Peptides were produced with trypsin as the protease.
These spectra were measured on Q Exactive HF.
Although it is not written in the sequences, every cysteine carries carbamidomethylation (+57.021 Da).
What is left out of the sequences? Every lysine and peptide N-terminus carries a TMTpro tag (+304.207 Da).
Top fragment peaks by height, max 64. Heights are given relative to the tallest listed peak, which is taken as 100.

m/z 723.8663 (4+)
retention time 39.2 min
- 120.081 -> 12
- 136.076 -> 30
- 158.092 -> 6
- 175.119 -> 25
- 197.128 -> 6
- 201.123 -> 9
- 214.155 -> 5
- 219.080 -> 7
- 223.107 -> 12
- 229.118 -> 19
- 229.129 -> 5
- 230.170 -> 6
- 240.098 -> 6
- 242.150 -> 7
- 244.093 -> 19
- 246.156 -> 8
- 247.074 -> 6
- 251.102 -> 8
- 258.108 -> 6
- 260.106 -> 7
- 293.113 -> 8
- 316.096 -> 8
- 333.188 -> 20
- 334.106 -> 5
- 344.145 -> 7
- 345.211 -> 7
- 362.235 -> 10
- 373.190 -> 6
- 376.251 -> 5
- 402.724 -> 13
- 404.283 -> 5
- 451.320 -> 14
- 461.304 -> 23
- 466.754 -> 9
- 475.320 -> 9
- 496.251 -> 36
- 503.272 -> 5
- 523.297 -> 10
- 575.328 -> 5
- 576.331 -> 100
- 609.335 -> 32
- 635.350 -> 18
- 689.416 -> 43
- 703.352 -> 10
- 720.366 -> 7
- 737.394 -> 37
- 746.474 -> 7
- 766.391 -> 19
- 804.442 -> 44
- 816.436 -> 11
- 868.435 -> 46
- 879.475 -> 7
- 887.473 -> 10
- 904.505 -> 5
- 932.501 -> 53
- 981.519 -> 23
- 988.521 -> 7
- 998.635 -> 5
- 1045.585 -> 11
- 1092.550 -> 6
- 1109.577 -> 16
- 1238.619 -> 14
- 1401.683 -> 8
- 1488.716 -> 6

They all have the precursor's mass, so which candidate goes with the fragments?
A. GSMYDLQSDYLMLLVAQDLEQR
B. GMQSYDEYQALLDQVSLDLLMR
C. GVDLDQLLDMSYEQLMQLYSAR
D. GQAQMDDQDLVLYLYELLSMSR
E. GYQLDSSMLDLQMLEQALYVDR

Final answer: C, GVDLDQLLDMSYEQLMQLYSAR.

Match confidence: 99%
Explained peaks: {"y1": 175.119, "y2": 246.156, "y3": 333.188, "y4": 496.251, "y5": 609.335, "y6": 737.394, "y7": 868.435, "y8": 981.519, "y9": 1109.577, "y10": 1238.619, "y11": 1401.683, "y12": 1488.716, "b1": 362.235, "b2": 461.304, "b3": 576.331, "b4": 689.416, "b5": 804.442, "b6": 932.501, "b7": 1045.585, "y1-NH3": 158.092, "y2-NH3": 229.129, "y6-NH3": 720.366, "y9-NH3": 1092.550, "a6": 904.505, "internal-DL-CO": 201.123, "internal-QL-CO": 214.155, "internal-MS": 219.080, "internal-SY-CO": 223.107, "internal-DL": 229.118, "internal-EQ-H2O": 240.098, "internal-QL": 242.150, "internal-DQ": 244.093, "internal-DM": 247.074, "internal-SY": 251.102, "internal-EQ": 258.108, "internal-MQ": 260.106, "internal-YE": 293.113, "internal-DMS-H2O": 316.096, "internal-DMS": 334.106, "internal-DLD": 344.145, "internal-QLM": 373.190, "Y immonium": 136.076}